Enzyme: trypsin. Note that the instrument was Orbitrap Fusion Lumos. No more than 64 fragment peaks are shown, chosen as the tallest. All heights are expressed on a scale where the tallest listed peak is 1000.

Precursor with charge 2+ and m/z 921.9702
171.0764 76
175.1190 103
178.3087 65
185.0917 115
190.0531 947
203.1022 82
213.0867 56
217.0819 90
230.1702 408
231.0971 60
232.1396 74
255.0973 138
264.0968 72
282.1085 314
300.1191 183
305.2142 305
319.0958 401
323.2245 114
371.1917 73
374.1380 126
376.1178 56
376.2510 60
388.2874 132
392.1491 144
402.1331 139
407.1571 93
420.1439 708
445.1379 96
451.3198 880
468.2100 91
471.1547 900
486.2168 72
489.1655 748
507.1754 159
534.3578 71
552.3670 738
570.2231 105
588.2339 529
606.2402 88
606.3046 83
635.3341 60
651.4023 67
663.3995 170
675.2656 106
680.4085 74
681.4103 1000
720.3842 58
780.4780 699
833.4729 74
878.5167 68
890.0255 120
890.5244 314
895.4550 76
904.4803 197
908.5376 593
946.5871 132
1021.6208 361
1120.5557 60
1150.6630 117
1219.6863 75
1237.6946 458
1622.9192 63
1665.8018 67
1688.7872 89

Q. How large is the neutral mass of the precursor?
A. 1841.926 Da, found by subtracting 1.00728 from the m/z and multiplying the difference by 2.

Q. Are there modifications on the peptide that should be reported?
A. Yes. What should be reported: acetylation on the N-terminus, oxidation on M1 and a TMTpro tag on K13.

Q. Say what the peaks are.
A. 451.32 -> y1 | 552.37 -> y2 | 681.41 -> y3 | 780.48 -> y4 | 908.54 -> y5 | 1021.62 -> y6 | 1150.66 -> y7 | 1237.69 -> y8 | 190.05 -> b1 | 319.10 -> b2 | 420.14 -> b3 | 507.18 -> b4 | 606.24 -> b5 | 534.36 -> y2-H2O | 663.40 -> y3-H2O | 890.52 -> y5-H2O | 1219.69 -> y8-H2O | 255.10 -> b2-CH4SO | 402.13 -> b3-H2O | 489.17 -> b4-H2O | 588.23 -> b5-H2O | 675.27 -> b6-H2O | 392.15 -> a3 | 203.10 -> int. ET-CO | 213.09 -> int. ET-H2O | 217.08 -> int. SE | 231.10 -> int. ET | 371.19 -> int. EIQ | 305.21 -> intact tag

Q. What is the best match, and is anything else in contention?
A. [+42.0106]-M[+15.9949]ETSVSEIQVETK[+304.2071] (confident, 99%)

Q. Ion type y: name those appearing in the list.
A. y1, y2, y3, y4, y5, y6, y7 and y8.

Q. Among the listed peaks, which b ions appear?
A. b1, b2, b3, b4 and b5.